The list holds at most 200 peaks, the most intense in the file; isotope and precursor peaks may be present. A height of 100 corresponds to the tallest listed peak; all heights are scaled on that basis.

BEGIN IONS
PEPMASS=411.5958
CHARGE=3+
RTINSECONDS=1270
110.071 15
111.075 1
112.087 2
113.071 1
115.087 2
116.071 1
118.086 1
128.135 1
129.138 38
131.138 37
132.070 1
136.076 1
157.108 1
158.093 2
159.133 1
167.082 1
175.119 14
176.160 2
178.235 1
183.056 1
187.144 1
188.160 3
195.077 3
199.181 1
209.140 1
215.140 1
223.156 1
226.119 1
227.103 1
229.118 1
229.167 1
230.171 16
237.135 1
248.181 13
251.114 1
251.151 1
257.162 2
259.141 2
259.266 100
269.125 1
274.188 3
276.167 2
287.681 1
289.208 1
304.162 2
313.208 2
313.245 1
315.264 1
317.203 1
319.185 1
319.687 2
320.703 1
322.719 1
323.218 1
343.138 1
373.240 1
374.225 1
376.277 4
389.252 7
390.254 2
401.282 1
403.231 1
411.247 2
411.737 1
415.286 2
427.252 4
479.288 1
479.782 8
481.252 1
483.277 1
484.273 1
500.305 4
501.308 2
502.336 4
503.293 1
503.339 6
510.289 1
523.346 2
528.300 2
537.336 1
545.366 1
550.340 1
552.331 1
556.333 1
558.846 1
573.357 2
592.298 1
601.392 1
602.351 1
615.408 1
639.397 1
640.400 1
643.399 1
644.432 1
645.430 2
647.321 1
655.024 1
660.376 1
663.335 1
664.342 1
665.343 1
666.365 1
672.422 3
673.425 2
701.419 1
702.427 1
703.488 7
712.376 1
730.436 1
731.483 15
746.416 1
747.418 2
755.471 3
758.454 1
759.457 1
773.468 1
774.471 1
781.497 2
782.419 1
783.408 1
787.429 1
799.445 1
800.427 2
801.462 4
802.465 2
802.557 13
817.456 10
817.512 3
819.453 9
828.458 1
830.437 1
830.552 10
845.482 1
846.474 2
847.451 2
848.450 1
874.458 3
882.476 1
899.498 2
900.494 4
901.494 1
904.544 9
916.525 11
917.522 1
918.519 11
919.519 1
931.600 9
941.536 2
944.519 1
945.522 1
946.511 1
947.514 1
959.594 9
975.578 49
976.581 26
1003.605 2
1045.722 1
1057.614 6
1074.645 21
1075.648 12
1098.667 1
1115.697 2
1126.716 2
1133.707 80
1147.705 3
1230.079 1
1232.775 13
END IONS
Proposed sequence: (+229.16)-SGK(+229.16)VERV [0.90]
Theoretical neutral mass: 1231.7654 Da
Matched intensity: 24%
Cleavages seen: 6 of 6
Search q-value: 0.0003
Taxon: Bacillus subtilis
Order not fixed by the main ion series: none
Fragment matches:
* 129.138 = reporter ion
* 131.138 = reporter ion
* 230.171 = whole tag
* 731.483 = b3
* 1232.775 = prec
* 802.557 = a4
* 830.552 = b4
* 959.594 = b5
* 931.600 = a5
* 703.488 = a3
* 274.188 = y2
* 1115.697 = b6
* 257.162 = y2-NH3
* 112.087 = immonium R-NH3
* 403.231 = y3
* 1098.667 = b6-NH3
* 374.225 = b2
* 317.203 = b1
* 289.208 = a1
* 128.135 = reporter ion
* 118.086 = y1
Likely co-fragmented peptide: (+229.16)-M(+15.99)NTHILTR/3 at m/z 410.90, with y1 175.119, y2 276.167, y3 389.252, y4 502.336, b3 592.298, y5 639.397

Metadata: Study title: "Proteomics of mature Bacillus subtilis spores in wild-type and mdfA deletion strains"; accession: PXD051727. The sample is from Bacillus subtilis PY79. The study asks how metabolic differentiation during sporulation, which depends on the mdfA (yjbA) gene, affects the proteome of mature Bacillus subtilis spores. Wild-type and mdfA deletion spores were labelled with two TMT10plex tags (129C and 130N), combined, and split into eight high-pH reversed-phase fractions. Proteolysis: trypsin. Acquisition instrument: Orbitrap Fusion.